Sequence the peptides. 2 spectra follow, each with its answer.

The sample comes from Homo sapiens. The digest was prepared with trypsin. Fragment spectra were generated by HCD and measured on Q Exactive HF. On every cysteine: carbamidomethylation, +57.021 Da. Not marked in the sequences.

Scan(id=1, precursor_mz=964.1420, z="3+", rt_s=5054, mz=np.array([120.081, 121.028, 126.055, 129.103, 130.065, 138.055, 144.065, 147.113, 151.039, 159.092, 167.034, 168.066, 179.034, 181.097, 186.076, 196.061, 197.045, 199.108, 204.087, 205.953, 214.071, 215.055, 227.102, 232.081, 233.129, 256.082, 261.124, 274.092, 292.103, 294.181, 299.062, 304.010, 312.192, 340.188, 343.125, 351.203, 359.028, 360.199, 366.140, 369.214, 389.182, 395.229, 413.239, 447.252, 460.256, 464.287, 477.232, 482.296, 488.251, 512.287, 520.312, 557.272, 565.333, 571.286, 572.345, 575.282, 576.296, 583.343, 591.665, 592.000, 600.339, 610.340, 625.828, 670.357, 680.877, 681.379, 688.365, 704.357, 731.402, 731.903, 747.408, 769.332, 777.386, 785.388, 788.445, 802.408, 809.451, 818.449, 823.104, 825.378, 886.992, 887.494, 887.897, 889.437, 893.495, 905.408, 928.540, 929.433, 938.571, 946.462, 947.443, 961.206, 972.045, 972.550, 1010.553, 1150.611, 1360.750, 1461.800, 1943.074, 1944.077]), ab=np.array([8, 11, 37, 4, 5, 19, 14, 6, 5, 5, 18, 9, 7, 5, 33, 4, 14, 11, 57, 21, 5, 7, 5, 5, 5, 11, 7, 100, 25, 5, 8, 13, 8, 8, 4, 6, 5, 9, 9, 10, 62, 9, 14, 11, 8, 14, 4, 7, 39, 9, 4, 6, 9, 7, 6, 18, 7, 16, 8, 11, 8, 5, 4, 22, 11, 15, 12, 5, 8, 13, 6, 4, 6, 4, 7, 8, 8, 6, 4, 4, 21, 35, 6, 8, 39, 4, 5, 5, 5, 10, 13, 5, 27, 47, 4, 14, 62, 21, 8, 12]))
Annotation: 138.055 (oxonium HexNAc fragment), 144.065 (oxonium HexNAc fragment), 159.092 (W immonium), 168.066 (oxonium HexNAc-2H2O), 181.097 (internal PT-H2O), 186.076 (oxonium HexNAc-H2O), 199.108 (internal PT), 204.087 (oxonium HexNAc), 274.092 (oxonium NeuAc-H2O), 292.103 (oxonium NeuAc), 294.181 (internal LPT-H2O), 312.192 (internal LPT), 351.203 (b(4)-H2O), 360.199 (y(3)), 366.140 (oxonium HexHexNAc), 369.214 (b(4)), 413.239 (internal PTIT), 447.252 (y(8)++), 464.287 (b(5)-H2O), 482.296 (b(5)), 565.333 (b(6)-H2O), 583.343 (b(6)), 591.665 (y(16)+++), 592.000 (y(16)+++ M+1), 610.340 (y(5)), 680.877 (y(12)++), 681.379 (y(12)++ M+1), 731.402 (y(13)++), 731.903 (y(13)++ M+1), 886.992 (y(16)++), 887.494 (y(16)++ M+1), 893.495 (y(8)), 972.045 (Y0++), 972.550 (Y0++ M+1), 1150.611 (y(10)), 1360.750 (y(12)), 1461.800 (y(13)), 1943.074 (Y0), 1944.077 (Y0 M+1)
Best match: GLPTITPLWAPSVHIGQR, carrying O-linked sugar of composition HexNAc1Hex1NeuAc2 (+947.323 Da) at an undetermined site
Match probability: 0.90
Next best: -

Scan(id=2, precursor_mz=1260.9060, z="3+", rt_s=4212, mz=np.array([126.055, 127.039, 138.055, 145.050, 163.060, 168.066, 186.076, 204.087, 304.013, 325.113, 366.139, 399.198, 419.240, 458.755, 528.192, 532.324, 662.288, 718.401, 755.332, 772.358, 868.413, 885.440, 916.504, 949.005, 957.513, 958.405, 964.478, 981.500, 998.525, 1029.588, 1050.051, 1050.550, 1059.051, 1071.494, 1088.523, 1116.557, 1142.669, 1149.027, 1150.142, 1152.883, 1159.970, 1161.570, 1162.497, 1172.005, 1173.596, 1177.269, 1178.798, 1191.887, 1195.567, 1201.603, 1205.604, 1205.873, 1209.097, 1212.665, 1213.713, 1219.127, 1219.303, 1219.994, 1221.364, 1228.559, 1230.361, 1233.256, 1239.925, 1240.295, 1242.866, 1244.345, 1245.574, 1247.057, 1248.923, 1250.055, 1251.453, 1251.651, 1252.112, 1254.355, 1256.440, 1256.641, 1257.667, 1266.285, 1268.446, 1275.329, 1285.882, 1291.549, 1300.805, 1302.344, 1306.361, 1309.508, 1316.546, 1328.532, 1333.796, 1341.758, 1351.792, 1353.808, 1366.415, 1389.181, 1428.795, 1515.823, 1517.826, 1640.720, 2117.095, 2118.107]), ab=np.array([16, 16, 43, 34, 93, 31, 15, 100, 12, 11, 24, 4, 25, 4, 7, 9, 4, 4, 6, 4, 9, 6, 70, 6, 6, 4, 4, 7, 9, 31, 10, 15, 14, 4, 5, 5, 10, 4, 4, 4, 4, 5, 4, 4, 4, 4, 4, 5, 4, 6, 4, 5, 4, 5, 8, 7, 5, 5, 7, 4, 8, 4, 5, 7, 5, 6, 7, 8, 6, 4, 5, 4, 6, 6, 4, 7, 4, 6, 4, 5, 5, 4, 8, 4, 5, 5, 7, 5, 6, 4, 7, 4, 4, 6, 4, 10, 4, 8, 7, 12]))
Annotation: 138.055 (oxonium HexNAc fragment), 168.066 (oxonium HexNAc-2H2O), 186.076 (oxonium HexNAc-H2O), 204.087 (oxonium HexNAc), 366.139 (oxonium HexHexNAc), 399.198 (b(4)), 419.240 (y(3)), 458.755 (y(7)++), 528.192 (oxonium Hex2HexNAc), 532.324 (y(4)), 718.401 (y(5)), 755.332 (b(8)-NH3), 772.358 (b(8)), 868.413 (b(9)-NH3), 885.440 (b(9)), 916.504 (y(7)), 957.513 (Y0++), 981.500 (b(10)-NH3), 998.525 (b(10)), 1029.588 (y(8)), 1059.051 (Y1++), 1142.669 (y(9)), 1213.713 (y(10)), 1341.758 (y(11)), 1428.795 (y(12)), 1515.823 (y(13)), 2117.095 (Y1), 2118.107 (Y1 M+1)
Best match: QGN[+1866.6875]VSSQAILPTWLPFR
Match probability: 0.90
Next best: -